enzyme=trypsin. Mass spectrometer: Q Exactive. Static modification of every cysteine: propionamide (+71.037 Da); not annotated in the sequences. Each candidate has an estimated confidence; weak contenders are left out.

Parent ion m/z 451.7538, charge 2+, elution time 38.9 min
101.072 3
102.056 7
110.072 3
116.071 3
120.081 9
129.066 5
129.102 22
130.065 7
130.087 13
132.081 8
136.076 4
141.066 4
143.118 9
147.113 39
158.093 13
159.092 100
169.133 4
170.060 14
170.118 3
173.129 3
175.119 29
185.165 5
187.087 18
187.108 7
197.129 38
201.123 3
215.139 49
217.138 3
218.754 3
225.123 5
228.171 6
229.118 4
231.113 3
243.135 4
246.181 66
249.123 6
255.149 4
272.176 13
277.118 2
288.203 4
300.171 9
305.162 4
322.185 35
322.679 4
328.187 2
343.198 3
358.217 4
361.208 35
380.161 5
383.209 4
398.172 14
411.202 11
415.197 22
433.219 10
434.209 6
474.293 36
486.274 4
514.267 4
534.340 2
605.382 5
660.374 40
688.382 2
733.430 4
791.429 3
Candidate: ELWLDVK
Estimated probability: 0.98
PTMs: none | Theoretical neutral mass: 901.4909 Da | Precursor error: +2.4 ppm | Explained intensity: 61% | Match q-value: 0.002 | Residues whose order the peaks leave open: E1-L2
Labelled peaks: [(147.113, "y1"), (246.181, "y2"), (361.208, "y3"), (474.293, "y4"), (660.374, "y5"), (243.135, "b2"), (129.102, "y1-H2O"), (130.087, "y1-NH3"), (228.171, "y2-H2O"), (343.198, "y3-H2O"), (225.123, "b2-H2O"), (411.202, "b3-H2O"), (102.056, "a1"), (215.139, "a2"), (201.123, "internal LD-CO"), (229.118, "internal LD"), (272.176, "internal LW-CO"), (300.171, "internal LW"), (328.187, "internal LDV"), (415.197, "internal WLD"), (514.267, "internal WLDV"), (159.092, "imm W")]